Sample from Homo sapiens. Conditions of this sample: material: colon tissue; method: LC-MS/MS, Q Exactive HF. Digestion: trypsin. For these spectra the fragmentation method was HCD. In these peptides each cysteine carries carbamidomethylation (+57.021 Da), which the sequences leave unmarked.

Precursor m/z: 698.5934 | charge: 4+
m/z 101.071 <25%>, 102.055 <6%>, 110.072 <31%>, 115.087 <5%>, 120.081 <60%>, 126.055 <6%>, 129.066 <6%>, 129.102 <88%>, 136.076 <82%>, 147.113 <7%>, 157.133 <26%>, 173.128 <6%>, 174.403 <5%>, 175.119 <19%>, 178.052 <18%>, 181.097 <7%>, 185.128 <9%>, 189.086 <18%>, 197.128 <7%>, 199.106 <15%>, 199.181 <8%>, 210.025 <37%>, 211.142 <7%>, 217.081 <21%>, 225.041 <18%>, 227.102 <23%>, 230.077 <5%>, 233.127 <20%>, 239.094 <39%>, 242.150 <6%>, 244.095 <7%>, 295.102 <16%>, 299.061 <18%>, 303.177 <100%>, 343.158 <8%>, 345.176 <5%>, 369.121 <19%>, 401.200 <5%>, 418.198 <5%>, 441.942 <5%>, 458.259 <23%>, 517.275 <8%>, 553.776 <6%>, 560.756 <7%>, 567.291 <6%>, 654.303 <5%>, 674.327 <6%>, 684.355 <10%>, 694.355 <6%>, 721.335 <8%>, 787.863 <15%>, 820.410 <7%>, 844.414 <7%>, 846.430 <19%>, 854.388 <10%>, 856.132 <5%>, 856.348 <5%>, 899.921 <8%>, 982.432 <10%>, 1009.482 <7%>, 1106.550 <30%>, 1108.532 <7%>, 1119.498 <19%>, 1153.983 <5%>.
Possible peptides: {"SEKIPEYQQLLNDIHQCYLDQR picked at isotope +1": 0.90}
PTMs: only the fixed ones | Molecular formula: C121H188N34O40S | Calculated monoisotopic mass: 2789.3443 Da | Share of listed intensity explained: 40% | Protein match: Conserved oligomeric Golgi complex subunit 3 (COG3, Q96JB2) | Location: 318-339 | Observed mass: 2790.344 Da (M+1 peak) | Stretches of unproven order: S1-E2, P5-E6, Y7-Q9, L11-I14, Y18-L19
Matched peaks:
- y1, 175.119
- y2, 303.177
- y3, 418.198
- y5, 694.355
- y6, 854.388
- y7, 982.432
- y8, 1119.498
- y12++, 787.863
- y13++, 844.414
- b2, 217.081
- b3, 345.176
- b4, 458.259
- b6, 684.355
- y14-NH3++, 899.921
- a2, 189.086
- internal LND, 343.158
- imm. Q, 101.071
- imm. E, 102.055
- imm. H, 110.072
- imm. Y, 136.076